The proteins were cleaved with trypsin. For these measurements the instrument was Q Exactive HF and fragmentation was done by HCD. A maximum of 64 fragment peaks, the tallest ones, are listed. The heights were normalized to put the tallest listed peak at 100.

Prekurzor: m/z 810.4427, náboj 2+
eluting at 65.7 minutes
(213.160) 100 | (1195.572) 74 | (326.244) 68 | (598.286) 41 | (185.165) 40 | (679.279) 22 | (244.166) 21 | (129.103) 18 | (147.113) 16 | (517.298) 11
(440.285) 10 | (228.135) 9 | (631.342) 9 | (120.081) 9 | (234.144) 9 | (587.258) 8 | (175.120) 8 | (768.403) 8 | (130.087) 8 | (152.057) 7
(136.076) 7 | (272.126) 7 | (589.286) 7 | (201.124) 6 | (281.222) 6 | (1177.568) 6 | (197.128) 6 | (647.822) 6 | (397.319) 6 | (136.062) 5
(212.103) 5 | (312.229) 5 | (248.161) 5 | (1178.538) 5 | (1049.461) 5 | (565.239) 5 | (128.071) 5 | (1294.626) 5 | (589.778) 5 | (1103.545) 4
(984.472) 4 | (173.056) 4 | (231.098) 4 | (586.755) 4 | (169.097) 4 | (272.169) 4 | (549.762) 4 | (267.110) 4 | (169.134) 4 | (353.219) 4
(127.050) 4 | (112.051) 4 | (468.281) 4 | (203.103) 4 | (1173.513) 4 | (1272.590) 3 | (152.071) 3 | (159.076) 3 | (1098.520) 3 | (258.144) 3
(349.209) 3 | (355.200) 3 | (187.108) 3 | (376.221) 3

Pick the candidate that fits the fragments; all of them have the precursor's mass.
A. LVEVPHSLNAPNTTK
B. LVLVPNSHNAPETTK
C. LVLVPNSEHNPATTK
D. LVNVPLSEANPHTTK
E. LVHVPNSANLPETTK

Answer: C (LVLVPNSEHNPATTK).

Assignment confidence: 0.99
Peak identities: [(147.113, "y1"), (248.161, "y2"), (349.209, "y3"), (517.298, "y5"), (631.342, "y6"), (768.403, "y7"), (984.472, "y9"), (1098.520, "y10"), (549.762, "y10^2"), (1195.572, "y11"), (598.286, "y11^2"), (647.822, "y12^2"), (213.160, "b2"), (326.244, "b3"), (129.103, "y1-18"), (130.087, "y1-17"), (1177.568, "y11-18"), (1178.538, "y11-17"), (589.286, "y11-18^2"), (589.778, "y11-17^2"), (185.165, "a2"), (169.097, "internal PA"), (169.134, "internal VP-28"), (197.128, "internal VP"), (203.103, "internal TT"), (212.103, "internal PN"), (267.110, "internal EH"), (312.229, "internal VLV"), (565.239, "internal PNSEH"), (679.279, "internal PNSEHN")]